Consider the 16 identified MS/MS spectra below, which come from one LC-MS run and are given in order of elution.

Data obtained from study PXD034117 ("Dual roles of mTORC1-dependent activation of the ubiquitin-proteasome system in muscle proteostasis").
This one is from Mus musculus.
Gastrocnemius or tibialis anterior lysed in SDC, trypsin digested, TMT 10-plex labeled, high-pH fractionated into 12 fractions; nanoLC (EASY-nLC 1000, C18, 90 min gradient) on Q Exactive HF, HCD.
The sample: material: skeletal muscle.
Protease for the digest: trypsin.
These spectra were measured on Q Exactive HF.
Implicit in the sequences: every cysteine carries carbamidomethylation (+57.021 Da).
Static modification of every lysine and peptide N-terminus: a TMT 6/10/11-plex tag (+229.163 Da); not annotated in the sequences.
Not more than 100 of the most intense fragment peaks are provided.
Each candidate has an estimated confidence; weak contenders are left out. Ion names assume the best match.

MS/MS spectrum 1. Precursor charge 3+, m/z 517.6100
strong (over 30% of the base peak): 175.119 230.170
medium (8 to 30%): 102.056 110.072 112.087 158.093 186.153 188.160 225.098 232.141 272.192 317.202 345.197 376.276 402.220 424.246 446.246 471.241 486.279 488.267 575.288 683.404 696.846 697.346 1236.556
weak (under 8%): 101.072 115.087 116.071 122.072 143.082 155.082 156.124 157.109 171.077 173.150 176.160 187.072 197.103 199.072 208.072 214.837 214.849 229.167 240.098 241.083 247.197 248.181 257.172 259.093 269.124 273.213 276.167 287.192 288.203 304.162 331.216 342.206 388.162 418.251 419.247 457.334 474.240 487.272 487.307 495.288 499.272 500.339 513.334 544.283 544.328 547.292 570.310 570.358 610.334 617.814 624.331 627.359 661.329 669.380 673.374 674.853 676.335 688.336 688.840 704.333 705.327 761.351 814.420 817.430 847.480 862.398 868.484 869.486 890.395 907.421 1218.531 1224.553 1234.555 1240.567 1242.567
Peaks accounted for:
175.119: y1
304.162: y2
331.216: y3(2+)
847.480: y5
424.246: y5(2+)
617.814: y8(2+)
317.202: b1
446.246: b2
575.288: b3
704.333: b4
761.351: b5
890.395: b6
624.331: b7(2+)
157.109: y1-H2O
158.093: y1-NH3
544.283: y7-H2O(2+)
418.251: a2
547.292: a3
676.335: a4
862.398: a6
544.328: GEK internal
673.374: EGEK internal
102.056: immonium E
112.087: immonium R-NH3
230.170: whole tag
Top candidate: SEEEGEKER - almost certain, 99%
Organism: Mus musculus

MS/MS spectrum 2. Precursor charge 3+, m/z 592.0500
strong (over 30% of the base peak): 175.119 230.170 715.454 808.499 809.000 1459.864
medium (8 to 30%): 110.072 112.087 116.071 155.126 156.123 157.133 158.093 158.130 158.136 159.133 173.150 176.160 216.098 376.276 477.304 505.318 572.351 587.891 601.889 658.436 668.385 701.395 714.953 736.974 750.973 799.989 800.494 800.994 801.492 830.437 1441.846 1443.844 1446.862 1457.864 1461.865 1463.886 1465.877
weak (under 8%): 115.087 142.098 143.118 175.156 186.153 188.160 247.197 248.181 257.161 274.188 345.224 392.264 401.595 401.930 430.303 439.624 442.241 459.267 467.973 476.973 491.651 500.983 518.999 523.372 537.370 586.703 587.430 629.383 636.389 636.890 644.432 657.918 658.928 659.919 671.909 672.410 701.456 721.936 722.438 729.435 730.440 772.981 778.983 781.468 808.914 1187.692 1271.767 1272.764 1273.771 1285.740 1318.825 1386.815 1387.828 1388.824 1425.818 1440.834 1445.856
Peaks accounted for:
175.119: y1
274.188: y2
345.224: y3
459.267: y4
572.351: y5
701.395: y6
830.437: y7
1187.692: y8
587.430: b1
537.370: b3(2+)
601.889: b4(2+)
658.436: b5(2+)
715.454: b6(2+)
750.973: b7(2+)
158.093: y1-NH3
257.161: y2-NH3
442.241: y4-NH3
729.435: KEEL internal
112.087: immonium R-NH3
230.170: whole tag
Top candidate: KKEELNAVR - highly likely, 90%
Organism: Mus musculus

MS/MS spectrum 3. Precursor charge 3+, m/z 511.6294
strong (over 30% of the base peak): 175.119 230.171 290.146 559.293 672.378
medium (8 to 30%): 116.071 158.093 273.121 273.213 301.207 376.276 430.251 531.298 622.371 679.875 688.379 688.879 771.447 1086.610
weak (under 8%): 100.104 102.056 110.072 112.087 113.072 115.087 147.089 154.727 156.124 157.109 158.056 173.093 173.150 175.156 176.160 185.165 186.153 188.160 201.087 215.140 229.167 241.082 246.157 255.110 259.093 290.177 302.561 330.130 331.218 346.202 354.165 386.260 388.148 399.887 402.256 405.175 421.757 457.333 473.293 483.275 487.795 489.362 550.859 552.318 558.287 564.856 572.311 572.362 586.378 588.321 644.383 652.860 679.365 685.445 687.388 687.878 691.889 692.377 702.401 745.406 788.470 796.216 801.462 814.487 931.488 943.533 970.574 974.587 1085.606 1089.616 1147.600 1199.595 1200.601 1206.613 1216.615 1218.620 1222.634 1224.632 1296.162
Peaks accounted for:
175.119: y1
290.146: y2
405.175: y3
974.587: y6
487.795: y6(2+)
552.318: y7(2+)
301.207: b1
430.251: b2
559.293: b3
672.378: b4
771.447: b5
564.856: b6(2+)
622.371: b7(2+)
157.109: y1-H2O
158.093: y1-NH3
273.121: y2-NH3
388.148: y3-NH3
745.406: y4-NH3
1086.610: y7-NH3
273.213: a1
402.256: a2
531.298: a3
644.383: a4
241.082: EE-H2O internal
259.093: EE internal
457.333: VK internal
473.293: KD internal
572.362: VKD internal
588.321: KDD internal
685.445: IVKD internal
687.388: VKDD internal
102.056: immonium E
112.087: immonium R-NH3
230.171: whole tag
Top candidate: AEEIVKDDR - almost certain, 99%
Organism: Mus musculus

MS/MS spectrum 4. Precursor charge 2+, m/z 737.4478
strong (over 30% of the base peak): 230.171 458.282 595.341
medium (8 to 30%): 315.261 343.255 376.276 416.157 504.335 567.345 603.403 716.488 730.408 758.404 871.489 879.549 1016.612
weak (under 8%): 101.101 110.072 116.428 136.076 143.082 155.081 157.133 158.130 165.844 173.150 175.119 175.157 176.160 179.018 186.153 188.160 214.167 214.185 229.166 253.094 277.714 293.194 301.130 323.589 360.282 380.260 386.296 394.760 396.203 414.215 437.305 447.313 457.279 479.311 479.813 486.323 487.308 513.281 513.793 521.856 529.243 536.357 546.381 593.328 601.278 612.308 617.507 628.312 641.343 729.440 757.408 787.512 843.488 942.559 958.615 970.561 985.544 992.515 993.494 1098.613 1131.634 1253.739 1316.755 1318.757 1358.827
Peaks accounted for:
376.276: y1
504.335: y2
603.403: y3
716.488: y4
879.549: y5
1016.612: y6
1131.634: y7
343.255: b1
458.282: b2
595.341: b3
758.404: b4
871.489: b5
970.561: b6
1098.613: b7
486.323: y2-H2O
487.308: y2-NH3
315.261: a1
567.345: a3
730.408: a4
843.488: a5
942.559: a6
253.094: DH internal
301.130: HY internal
414.215: HYI internal
416.157: DHY internal
513.281: HYIV internal
529.243: DHYI internal
110.072: immonium H
136.076: immonium Y
230.171: whole tag
Top candidate: IDHYIVQK - almost certain, 99%
Organism: Mus musculus

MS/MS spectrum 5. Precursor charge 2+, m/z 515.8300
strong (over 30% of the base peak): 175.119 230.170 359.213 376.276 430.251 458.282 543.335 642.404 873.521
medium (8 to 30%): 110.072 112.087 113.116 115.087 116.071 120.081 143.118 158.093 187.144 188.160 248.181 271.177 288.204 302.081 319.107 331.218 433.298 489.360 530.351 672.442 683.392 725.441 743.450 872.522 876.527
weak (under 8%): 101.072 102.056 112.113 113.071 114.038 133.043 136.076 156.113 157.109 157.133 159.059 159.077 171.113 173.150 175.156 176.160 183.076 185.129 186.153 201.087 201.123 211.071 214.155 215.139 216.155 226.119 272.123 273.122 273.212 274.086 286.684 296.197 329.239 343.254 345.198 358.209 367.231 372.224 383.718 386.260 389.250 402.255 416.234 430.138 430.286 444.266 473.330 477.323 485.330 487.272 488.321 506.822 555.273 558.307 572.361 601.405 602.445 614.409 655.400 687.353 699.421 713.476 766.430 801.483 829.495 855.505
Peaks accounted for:
175.119: y1
288.204: y2
389.250: y3
488.321: y4
601.405: y5
672.442: y6
359.213: b1
430.251: b2
543.335: b3
642.404: b4
743.450: b5
157.109: y1-H2O
158.093: y1-NH3
271.177: y2-NH3
372.224: y3-NH3
725.441: b5-H2O
331.218: a1
402.255: a2
614.409: a4
506.822: p-H2O(2+)
102.056: immonium E
112.087: immonium R-NH3
230.170: whole tag
Top candidate: EALVTIR - almost certain, 98%

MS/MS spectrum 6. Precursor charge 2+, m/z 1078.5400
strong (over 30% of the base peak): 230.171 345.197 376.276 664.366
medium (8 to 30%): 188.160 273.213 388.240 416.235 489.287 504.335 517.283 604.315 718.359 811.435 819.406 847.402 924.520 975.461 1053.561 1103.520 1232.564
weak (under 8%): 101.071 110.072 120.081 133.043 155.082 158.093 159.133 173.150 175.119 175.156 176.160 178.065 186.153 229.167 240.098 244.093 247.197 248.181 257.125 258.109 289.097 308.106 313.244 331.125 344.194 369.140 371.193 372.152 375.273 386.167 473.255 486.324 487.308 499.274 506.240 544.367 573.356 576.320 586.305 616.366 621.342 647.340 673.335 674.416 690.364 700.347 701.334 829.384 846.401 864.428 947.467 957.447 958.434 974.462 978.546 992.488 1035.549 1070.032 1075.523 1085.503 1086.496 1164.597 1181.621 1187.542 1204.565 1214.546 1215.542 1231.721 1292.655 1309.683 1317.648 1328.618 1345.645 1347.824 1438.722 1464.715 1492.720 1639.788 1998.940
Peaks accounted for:
376.276: y1
504.335: y2
664.366: y3
811.435: y4
924.520: y5
1053.561: y6
1181.621: y7
1309.683: y8
1438.722: y9
1639.788: y11
345.197: b1
416.235: b2
517.283: b3
604.315: b4
718.359: b5
847.402: b6
975.461: b7
1103.520: b8
1232.564: b9
1345.645: b10
1492.720: b11
486.324: y2-H2O
487.308: y2-NH3
647.340: y3-NH3
1035.549: y6-H2O
1164.597: y7-NH3
1292.655: y8-NH3
499.274: b3-H2O
586.305: b4-H2O
700.347: b5-H2O
701.334: b5-NH3
829.384: b6-H2O
957.447: b7-H2O
958.434: b7-NH3
1085.503: b8-H2O
1086.496: b8-NH3
1214.546: b9-H2O
1215.542: b9-NH3
1328.618: b10-NH3
388.240: a2
489.287: a3
576.320: a4
690.364: a5
819.406: a6
947.467: a7
1075.523: a8
1204.565: a9
1317.648: a10
1464.715: a11
1070.032: p-NH3(2+)
240.098: EQ-H2O internal
244.093: NE internal
257.125: QQ internal
258.109: EQ internal
289.097: CQ internal
308.106: FC internal
331.125: SNE internal
371.193: QEL internal
372.152: NEQ internal
386.167: EQQ internal
101.071: immonium Q
120.081: immonium F
133.043: immonium C(cam)
230.171: whole tag
Top candidate: DATSNEQQELFCQK - almost certain, 99%
Organism: Mus musculus

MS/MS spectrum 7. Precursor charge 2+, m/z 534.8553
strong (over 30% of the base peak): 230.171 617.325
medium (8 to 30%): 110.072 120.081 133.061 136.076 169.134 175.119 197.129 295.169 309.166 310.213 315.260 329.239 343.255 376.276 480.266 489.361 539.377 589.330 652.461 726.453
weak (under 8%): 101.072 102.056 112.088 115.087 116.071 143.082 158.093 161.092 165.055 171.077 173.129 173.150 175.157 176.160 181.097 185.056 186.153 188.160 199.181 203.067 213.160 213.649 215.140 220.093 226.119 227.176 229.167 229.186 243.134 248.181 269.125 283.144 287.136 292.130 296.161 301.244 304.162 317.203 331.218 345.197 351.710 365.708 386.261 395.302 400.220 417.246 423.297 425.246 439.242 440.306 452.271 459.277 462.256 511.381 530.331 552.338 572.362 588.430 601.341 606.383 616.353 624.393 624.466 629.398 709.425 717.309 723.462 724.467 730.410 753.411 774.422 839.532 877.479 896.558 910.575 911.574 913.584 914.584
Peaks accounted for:
175.119: y1
304.162: y2
417.246: y3
530.331: y4
629.398: y5
726.453: y6
343.255: b1
440.306: b2
539.377: b3
652.461: b4
158.093: y1-NH3
287.136: y2-NH3
400.220: y3-NH3
709.425: y6-NH3
315.260: a1
511.381: a3
624.466: a4
310.213: PVI internal
423.297: PVII internal
552.338: PVIIE internal
102.056: immonium E
112.088: immonium R-NH3
230.171: whole tag
Top candidate: IPVIIER - almost certain, 99%

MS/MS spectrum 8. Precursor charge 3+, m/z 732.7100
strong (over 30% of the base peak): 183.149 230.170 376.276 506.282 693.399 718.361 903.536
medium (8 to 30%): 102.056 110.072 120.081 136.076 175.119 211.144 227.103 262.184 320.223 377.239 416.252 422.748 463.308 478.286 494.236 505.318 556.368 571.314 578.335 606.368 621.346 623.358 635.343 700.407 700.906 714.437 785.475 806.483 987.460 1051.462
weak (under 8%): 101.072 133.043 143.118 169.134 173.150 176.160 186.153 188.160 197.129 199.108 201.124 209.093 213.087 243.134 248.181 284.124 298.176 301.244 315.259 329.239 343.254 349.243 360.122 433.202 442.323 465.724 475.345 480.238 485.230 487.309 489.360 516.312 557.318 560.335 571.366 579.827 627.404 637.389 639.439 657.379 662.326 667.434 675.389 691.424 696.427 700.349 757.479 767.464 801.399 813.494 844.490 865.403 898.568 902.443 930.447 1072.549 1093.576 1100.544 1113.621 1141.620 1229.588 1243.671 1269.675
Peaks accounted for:
376.276: y1
505.318: y2
606.368: y3
693.399: y4
806.483: y5
903.536: y6
377.239: b1
506.282: b2
718.361: b4
865.403: b5
1051.462: b7
487.309: y2-H2O
675.389: y4-H2O
700.349: b4-H2O
801.399: b5-CH4SO
930.447: b6-CH4SO
987.460: b7-CH4SO
1100.544: b8-CH4SO
1229.588: b9-CH4SO
349.243: a1
478.286: a2
298.176: PIS internal
360.122: PDM[+15.9949] internal
102.056: immonium E
120.081: immonium F
230.170: whole tag
Top candidate: FEPDM[+15.9949]EGLEPISTEK - almost certain, 99%
Organism: Mus musculus

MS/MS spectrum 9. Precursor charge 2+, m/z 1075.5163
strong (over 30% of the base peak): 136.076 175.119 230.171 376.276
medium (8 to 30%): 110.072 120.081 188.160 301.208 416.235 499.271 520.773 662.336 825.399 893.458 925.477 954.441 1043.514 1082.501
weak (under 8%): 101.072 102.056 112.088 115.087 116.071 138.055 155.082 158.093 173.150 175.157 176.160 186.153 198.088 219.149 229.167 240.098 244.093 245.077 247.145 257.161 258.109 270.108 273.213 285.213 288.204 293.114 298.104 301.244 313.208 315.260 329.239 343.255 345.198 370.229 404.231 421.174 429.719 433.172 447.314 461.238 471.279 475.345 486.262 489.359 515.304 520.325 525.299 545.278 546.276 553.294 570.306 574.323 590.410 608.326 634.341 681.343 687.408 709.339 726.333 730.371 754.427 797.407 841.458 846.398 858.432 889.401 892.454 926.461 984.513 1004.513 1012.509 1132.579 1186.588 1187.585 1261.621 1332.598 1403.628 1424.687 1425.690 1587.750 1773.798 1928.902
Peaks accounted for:
175.119: y1
520.325: y4
754.427: y6
841.458: y7
1004.513: y8
1132.579: y9
1261.621: y10
1424.687: y11
1587.750: y12
726.333: b4
889.401: b5
158.093: y1-NH3
257.161: y2-NH3
404.231: y3-NH3
370.229: b2-CH4SO
499.271: b3-CH4SO
662.336: b4-CH4SO
825.399: b5-CH4SO
954.441: b6-CH4SO
1082.501: b7-CH4SO
1332.598: b9-CH4SO
1403.628: b10-CH4SO
1043.514: p-CH4SO(2+)
421.174: YEQ internal
101.072: immonium Q
102.056: immonium E
112.088: immonium R-NH3
120.081: immonium F
136.076: immonium Y
230.171: whole tag
1425.690: y11+i
Top candidate: M[+15.9949]GEYYEQYSAYVFVR - almost certain, 99%
Organism: Mus musculus

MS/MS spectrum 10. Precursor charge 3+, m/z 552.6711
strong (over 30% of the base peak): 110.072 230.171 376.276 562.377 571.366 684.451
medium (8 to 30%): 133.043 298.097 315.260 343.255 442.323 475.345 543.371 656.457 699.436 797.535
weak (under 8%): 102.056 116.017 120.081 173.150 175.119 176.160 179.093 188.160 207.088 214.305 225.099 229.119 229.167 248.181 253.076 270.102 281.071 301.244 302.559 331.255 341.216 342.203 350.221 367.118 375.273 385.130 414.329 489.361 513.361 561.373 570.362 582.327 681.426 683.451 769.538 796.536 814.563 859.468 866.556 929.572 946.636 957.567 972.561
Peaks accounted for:
376.276: y1
475.345: y2
562.377: y3
699.436: y4
350.221: y4(2+)
859.468: y5
972.561: y6
343.255: b1
442.323: b2
571.366: b3
684.451: b4
797.535: b5
957.567: b6
681.426: y4-H2O
341.216: y4-H2O(2+)
582.327: b8-H2O(2+)
315.260: a1
414.329: a2
543.371: a3
656.457: a4
769.538: a5
929.572: a6
207.088: HS-H2O internal
225.099: HS internal
229.119: VE internal
270.102: CH-CO internal
298.097: CH internal
342.203: VEL internal
367.118: CHS-H2O internal
385.130: CHS internal
102.056: immonium E
110.072: immonium H
133.043: immonium C(cam)
230.171: whole tag
Top candidate: LVELLCHSVK - almost certain, 99%
Organism: Mus musculus

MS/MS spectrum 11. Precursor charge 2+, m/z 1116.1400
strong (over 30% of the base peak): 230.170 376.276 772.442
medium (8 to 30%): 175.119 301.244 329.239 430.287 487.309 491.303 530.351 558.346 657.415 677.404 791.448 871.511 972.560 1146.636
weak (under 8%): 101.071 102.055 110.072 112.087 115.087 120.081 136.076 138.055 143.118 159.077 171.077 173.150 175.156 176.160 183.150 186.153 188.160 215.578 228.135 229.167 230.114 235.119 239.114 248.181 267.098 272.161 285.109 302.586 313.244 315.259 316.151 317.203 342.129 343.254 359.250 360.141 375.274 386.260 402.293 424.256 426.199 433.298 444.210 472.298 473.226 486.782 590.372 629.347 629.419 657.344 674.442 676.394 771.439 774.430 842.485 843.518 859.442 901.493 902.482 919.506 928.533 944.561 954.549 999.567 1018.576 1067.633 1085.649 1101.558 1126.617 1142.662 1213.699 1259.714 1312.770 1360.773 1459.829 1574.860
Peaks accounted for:
376.276: y1
491.303: y2
590.372: y3
677.404: y4
791.448: y5
919.506: y6
1018.576: y7
1146.636: y9
1259.714: y10
1360.773: y11
1459.829: y12
1574.860: y13
901.493: y16(2+)
329.239: b1
430.287: b2
487.309: b3
558.346: b4
657.415: b5
772.442: b6
871.511: b7
972.560: b8
1085.649: b9
1142.662: b10
1213.699: b11
1312.770: b12
359.250: y1-NH3
902.482: y6-NH3
954.549: b8-H2O
1067.633: b9-H2O
301.244: a1
402.293: a2
530.351: a4
629.419: a5
843.518: a7
944.561: a8
159.077: TG internal
228.135: VQ internal
230.114: TGA internal
272.161: TLG internal
316.151: DVT internal
101.071: immonium Q
230.170: whole tag
Top candidate: VTGAVDVTLGAVQNSVDK - almost certain, 99%
Organism: Mus musculus

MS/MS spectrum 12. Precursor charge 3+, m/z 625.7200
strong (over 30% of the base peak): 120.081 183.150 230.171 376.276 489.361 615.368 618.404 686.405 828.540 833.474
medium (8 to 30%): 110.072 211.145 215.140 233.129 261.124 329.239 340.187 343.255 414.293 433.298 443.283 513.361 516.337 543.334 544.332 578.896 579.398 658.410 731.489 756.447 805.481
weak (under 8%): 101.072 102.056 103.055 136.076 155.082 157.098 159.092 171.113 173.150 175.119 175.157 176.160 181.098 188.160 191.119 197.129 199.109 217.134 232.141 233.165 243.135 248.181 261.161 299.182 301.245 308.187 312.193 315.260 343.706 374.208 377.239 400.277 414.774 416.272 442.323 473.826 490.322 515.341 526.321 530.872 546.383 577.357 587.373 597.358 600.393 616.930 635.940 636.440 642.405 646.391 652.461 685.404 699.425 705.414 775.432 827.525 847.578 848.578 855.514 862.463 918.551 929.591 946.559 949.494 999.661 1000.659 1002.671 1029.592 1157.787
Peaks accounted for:
376.276: y1
489.361: y2
618.404: y3
731.489: y4
828.540: y5
414.774: y5(2+)
929.591: y6
329.239: b1
443.283: b2
544.332: b3
615.368: b4
686.405: b5
833.474: b6
946.559: b7
600.393: y3-H2O
526.321: b3-H2O
597.358: b4-H2O
1029.592: b8-H2O
301.245: a1
516.337: a3
587.373: a4
658.410: a5
805.481: a6
171.113: TP-CO internal
181.098: TP-H2O internal
183.150: PL-CO internal
197.129: LT-H2O internal
199.109: TP internal
211.145: PL internal
215.140: LT internal
233.165: FL-CO internal
243.135: LE internal
261.161: FL internal
312.193: LTP internal
340.187: PLE internal
102.056: immonium E
120.081: immonium F
230.171: whole tag
Top candidate: VNTAAFLTPLELK - almost certain, 99%
Organism: Mus musculus

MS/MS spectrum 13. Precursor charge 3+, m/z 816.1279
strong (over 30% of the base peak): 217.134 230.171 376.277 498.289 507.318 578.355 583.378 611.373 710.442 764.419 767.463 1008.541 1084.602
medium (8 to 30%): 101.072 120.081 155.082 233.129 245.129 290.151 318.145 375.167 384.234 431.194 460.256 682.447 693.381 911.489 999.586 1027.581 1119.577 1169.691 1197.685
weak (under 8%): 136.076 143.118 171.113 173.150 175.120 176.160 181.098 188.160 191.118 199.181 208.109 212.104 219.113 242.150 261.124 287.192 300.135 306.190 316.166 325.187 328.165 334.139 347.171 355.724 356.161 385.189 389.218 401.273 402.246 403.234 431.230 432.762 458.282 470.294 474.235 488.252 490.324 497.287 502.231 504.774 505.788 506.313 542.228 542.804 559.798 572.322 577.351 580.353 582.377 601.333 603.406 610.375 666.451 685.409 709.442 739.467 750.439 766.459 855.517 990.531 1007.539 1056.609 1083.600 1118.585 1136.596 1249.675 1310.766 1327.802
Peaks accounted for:
376.277: y1
507.318: y2
578.355: y3
693.381: y4
764.419: y5
911.489: y6
1008.541: y7
504.774: y7(2+)
1136.596: y8
1249.675: y9
287.192: b1
498.289: b3
611.373: b4
710.442: b5
767.463: b6
1027.581: b8
1084.602: b9
1197.685: b10
1310.766: b11
990.531: y7-H2O
1118.585: y8-H2O
1119.577: y8-NH3
559.798: y8-H2O(2+)
750.439: b6-NH3
470.294: a3
583.378: a4
682.447: a5
739.467: a6
999.586: a8
1056.609: a9
1169.691: a10
143.118: GI-CO internal
155.082: GP internal
171.113: GI internal
191.118: FA-CO internal
212.104: PN internal
217.134: PF-CO internal
219.113: FA internal
233.129: PY-CO internal
242.150: LQ internal
245.129: PF internal
261.124: PY internal
316.166: PFA internal
318.145: GPY internal
325.187: PNI internal
334.139: FAD internal
375.167: GPYG internal
431.194: PFAD internal
431.230: PYGI internal
502.231: PFADA internal
101.072: immonium Q
120.081: immonium F
136.076: immonium Y
230.171: whole tag
Top candidate: GPNIVGPYGILQPFADAMK - almost certain, 99%
Likely co-fragmented peptide: LDNLVAIFDINR, charge 2, m/z 816.47; its peaks: y1 175.120, y3 402.246, b2 458.282, b3 572.322, b4 685.409, b6 855.517

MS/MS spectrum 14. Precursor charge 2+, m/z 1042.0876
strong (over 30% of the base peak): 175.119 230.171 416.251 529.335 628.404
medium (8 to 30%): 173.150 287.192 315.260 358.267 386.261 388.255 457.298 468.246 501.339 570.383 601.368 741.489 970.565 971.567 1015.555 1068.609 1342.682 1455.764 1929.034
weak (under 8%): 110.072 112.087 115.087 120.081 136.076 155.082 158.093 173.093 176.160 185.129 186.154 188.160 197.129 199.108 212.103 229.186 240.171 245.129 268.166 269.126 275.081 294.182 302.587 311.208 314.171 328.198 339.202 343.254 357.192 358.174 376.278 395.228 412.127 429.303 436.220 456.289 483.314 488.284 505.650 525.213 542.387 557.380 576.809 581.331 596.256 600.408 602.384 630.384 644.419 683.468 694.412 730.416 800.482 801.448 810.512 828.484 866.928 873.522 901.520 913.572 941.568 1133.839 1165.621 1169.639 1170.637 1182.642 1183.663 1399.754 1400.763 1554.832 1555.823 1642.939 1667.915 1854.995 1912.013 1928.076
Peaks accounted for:
175.119: y1
488.284: y4
601.368: y5
730.416: y6
801.448: y7
1068.609: y10
1182.642: y11
1342.682: y12
1455.764: y13
1554.832: y14
1667.915: y15
416.251: b1
529.335: b2
628.404: b3
741.489: b4
901.520: b5
1015.555: b6
1169.639: b8
158.093: y1-NH3
357.192: y3-H2O
358.174: y3-NH3
1165.621: y11-NH3
388.255: a1
501.339: a2
600.408: a3
873.522: a5
155.082: PG internal
185.129: LA internal
212.103: NP internal
268.166: PGL internal
269.126: NPG internal
275.081: CN internal
314.171: LAE internal
339.202: PGLA internal
468.246: PGLAE internal
581.331: PGLAEI internal
112.087: immonium R-NH3
230.171: whole tag
1170.637: b8+i
1555.823: y14+i
Top candidate: WLVLCNPGLAEIIAER - almost certain, 99%
Organism: Oryctolagus cuniculus

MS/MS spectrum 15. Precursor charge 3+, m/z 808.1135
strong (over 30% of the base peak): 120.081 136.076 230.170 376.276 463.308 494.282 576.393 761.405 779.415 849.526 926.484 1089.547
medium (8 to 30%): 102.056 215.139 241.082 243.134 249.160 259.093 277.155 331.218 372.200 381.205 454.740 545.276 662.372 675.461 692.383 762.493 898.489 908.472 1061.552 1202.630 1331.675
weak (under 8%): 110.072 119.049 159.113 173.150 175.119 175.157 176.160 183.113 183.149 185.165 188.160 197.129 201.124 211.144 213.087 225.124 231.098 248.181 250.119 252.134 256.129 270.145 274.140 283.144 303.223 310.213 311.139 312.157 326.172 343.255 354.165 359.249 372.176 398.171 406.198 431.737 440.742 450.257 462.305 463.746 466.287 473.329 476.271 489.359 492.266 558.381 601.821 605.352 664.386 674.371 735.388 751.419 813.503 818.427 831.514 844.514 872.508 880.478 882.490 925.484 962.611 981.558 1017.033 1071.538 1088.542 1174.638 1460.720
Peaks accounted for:
376.276: y1
463.308: y2
576.393: y3
675.461: y4
762.493: y5
849.526: y6
962.611: y7
331.218: b1
494.282: b2
692.383: b4
779.415: b5
926.484: b6
1089.547: b7
1202.630: b8
1331.675: b9
1460.720: b10
359.249: y1-NH3
558.381: y3-H2O
831.514: y6-H2O
476.271: b2-H2O
674.371: b4-H2O
761.405: b5-H2O
908.472: b6-H2O
1071.538: b7-H2O
303.223: a1
466.287: a2
664.386: a4
751.419: a5
898.489: a6
1061.552: a7
1174.638: a8
183.113: IS-H2O internal
201.124: IS internal
215.139: LE-CO internal
225.124: LE-H2O internal
231.098: EE-CO internal
241.082: EE-H2O internal
243.134: LE internal
249.160: YL-CO internal
256.129: SSV-H2O internal
259.093: EE internal
274.140: SSV internal
277.155: YL internal
283.144: FY-CO internal
311.139: FY internal
354.165: LEE-H2O internal
372.176: LEE internal
398.171: SFY internal
406.198: YLE internal
102.056: immonium E
120.081: immonium F
136.076: immonium Y
230.170: whole tag
Top candidate: TYPTSFYLEEISSVISK - almost certain, 99%
Organism: Mus musculus

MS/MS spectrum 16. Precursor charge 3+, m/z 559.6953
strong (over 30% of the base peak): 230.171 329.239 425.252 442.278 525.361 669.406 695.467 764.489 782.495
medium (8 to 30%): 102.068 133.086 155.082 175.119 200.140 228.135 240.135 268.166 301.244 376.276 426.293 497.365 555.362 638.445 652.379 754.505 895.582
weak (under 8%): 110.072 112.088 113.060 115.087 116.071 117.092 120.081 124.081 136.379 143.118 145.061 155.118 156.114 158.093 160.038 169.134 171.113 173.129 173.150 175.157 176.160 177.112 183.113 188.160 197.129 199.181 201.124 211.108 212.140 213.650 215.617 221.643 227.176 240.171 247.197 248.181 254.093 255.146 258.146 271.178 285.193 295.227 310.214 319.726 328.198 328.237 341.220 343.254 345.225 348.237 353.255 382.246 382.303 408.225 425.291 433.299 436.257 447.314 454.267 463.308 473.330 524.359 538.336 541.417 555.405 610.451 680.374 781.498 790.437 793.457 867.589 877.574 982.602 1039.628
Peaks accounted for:
175.119: y1
345.225: y3
442.278: y4
221.643: y4(2+)
555.362: y5
669.406: y6
982.602: y9
1039.628: y10
329.239: b1
426.293: b2
525.361: b3
638.445: b4
695.467: b5
782.495: b6
895.582: b7
158.093: y1-NH3
271.178: y2-NH3
328.198: y3-NH3
425.252: y4-NH3
538.336: y5-NH3
652.379: y6-NH3
764.489: b6-H2O
877.574: b7-H2O
301.244: a1
497.365: a3
610.451: a4
754.505: a6
867.589: a7
143.118: LG-CO internal
145.061: GS internal
155.082: PG internal
169.134: PV-CO internal
171.113: LG internal
173.129: SL-CO internal
183.113: SL-H2O internal
197.129: PV internal
199.181: LL-CO internal
200.140: LN-CO internal
201.124: SL internal
227.176: LL internal
228.135: LN internal
240.135: LGS-H2O internal
258.146: LGS internal
268.166: LPG internal
310.214: PVL internal
341.220: LLN internal
454.267: PVLGS internal
112.088: immonium R-NH3
230.171: whole tag
Top candidate: VPVLGSLLNLPGIR - almost certain, 99%
Organism: Mus musculus